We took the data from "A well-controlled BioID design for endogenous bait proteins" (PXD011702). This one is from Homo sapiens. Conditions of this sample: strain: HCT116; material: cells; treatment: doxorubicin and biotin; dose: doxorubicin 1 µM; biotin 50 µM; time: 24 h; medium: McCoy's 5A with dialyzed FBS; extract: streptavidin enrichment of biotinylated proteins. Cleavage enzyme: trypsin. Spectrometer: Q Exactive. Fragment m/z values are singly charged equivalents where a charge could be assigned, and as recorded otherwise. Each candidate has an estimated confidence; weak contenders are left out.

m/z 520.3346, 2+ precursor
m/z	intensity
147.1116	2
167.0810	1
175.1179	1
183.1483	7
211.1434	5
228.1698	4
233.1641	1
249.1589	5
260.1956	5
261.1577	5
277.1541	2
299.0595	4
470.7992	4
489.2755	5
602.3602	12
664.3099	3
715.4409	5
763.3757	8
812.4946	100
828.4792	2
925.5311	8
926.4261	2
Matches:
* VKPLLQVSR | toss-up, 60%
* VKPLLVQSR | toss-up, 40%
Interpreted peaks for the leading candidate:
  175.1179 y(1)
  211.1434 b(2)-NH3
  228.1698 b(2)
  470.7992 y(8)^2
  489.2755 y(4)
  602.3602 y(5)
  715.4409 y(6)
  812.4946 y(7)